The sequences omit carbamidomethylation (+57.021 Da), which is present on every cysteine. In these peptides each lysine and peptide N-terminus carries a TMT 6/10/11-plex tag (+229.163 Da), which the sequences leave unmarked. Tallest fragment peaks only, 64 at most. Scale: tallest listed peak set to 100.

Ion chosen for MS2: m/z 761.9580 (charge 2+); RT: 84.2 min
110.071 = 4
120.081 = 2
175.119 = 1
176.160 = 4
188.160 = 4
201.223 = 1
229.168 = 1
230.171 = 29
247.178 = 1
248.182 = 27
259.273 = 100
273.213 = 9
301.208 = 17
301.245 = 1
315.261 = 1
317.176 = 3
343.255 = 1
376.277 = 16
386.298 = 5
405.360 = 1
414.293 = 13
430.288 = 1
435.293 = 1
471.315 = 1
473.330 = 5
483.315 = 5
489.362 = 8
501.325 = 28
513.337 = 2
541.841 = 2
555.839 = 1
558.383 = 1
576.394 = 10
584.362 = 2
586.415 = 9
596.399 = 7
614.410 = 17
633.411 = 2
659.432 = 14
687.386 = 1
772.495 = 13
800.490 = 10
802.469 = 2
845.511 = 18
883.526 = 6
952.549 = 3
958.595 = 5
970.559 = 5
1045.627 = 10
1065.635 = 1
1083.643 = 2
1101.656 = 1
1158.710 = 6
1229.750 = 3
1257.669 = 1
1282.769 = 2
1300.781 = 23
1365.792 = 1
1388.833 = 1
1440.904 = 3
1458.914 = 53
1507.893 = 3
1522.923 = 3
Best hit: ALSIWM(+15.99)SLK - 99%
Mods: oxidation on M6
Explained intensity: 50%
Backbone bonds with an ion: 8 of 8
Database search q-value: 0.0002
Organism: Bacillus subtilis
Observed mass: 1521.901 Da
Order not fixed by the main ion series: none
Peak annotations:
110.071 = 4 [?]
120.081 = 2 [?]
175.119 = 1 [?]
176.160 = 4 [?]
188.160 = 4 [?]
201.223 = 1 [?]
229.168 = 1 [?]
230.171 = 29 [whole tag]
247.178 = 1 [?]
248.182 = 27 [?]
259.273 = 100 [?]
273.213 = 9 [a1]
301.208 = 17 [b1]
301.245 = 1 [?]
315.261 = 1 [?]
317.176 = 3 [?]
343.255 = 1 [?]
376.277 = 16 [y1]
386.298 = 5 [a2]
405.360 = 1 [?]
414.293 = 13 [b2]
430.288 = 1 [?]
435.293 = 1 [?]
471.315 = 1 [?]
473.330 = 5 [a3]
483.315 = 5 [b3-18]
489.362 = 8 [y2]
501.325 = 28 [b3]
513.337 = 2 [?]
541.841 = 2 [?]
555.839 = 1 [?]
558.383 = 1 [y3-18]
576.394 = 10 [y3]
584.362 = 2 [?]
586.415 = 9 [a4]
596.399 = 7 [b4-18]
614.410 = 17 [b4]
633.411 = 2 [?]
659.432 = 14 [y4-64]
687.386 = 1 [?]
772.495 = 13 [a5]
800.490 = 10 [b5]
802.469 = 2 [?]
845.511 = 18 [y5-64]
883.526 = 6 [b6-64]
952.549 = 3 [?]
958.595 = 5 [y6-64]
970.559 = 5 [b7-64]
1045.627 = 10 [y7-64]
1065.635 = 1 [?]
1083.643 = 2 [b8-64]
1101.656 = 1 [?]
1158.710 = 6 [y8-64]
1229.750 = 3 [?]
1257.669 = 1 [?]
1282.769 = 2 [?]
1300.781 = 23 [?]
1365.792 = 1 [?]
1388.833 = 1 [?]
1440.904 = 3 [?]
1458.914 = 53 [?]
1507.893 = 3 [?]
1522.923 = 3 [?]

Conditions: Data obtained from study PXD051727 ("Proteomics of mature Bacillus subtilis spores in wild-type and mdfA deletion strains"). The sample was prepared from Bacillus subtilis PY79. Sample conditions: strain: PY79; material: mature spores; extract: high pH reversed-phase peptide fraction; fraction: 8. The proteins had been digested by trypsin. Acquired on Orbitrap Fusion.